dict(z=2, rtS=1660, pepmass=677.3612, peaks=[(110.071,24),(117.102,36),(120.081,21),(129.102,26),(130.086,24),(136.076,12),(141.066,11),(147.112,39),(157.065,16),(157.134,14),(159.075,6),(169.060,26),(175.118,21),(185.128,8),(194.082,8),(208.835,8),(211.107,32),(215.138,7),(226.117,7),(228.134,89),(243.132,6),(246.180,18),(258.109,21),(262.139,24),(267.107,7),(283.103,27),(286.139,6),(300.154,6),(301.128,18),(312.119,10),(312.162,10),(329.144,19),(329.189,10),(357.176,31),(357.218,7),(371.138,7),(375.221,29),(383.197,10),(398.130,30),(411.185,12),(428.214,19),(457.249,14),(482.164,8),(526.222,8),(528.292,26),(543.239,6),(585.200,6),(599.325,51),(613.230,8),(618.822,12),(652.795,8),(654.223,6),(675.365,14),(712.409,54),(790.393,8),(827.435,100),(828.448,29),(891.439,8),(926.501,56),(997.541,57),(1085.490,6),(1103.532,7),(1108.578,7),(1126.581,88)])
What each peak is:
| m/z | ion |
|---|---|
| 175.118 | y1 +R |
| 329.189 | y3 +GP |
| 457.249 | y5 +GA |
| 528.292 | y6 +A |
| 599.325 | y7 +A |
| 712.409 | y8 +I |
| 827.435 | y9 +D |
| 926.501 | y10 +V |
| 997.541 | y11 +A |
| 1126.581 | y12 +E |
| 228.134 | b2 +VQ |
| 357.176 | b3 +E |
| 428.214 | b4 +A |
| 312.162 | y3-NH3 |
| 1108.578 | y12-H2O |
| 618.822 | y13-H2O++ |
| 211.107 | b2-NH3 |
| 411.185 | b4-NH3 |
| 157.134 | IA-CO internal |
| 185.128 | IA internal |
| 226.117 | AGP internal |
| 258.109 | QE internal |
| 286.139 | AVD internal |
| 300.154 | EAV internal |
| 329.144 | QEA internal |
Sequence: VQEAVDIAAGAGPR 0.99
Formula: C57H96N18O20; Calculated mass: 1352.7048 Da; Precursor error: +2.2 ppm; Share of listed intensity explained: 57%; Cleavages seen: 10 of 13; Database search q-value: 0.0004; Specificity: one end was not made by the enzyme; Residues whose order the peaks leave open: V1-Q2, G10-A11, G12-P13

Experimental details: The protein sample was treated with trypsin for digestion. Peptides were fragmented with HCD and the spectra were recorded on Q Exactive.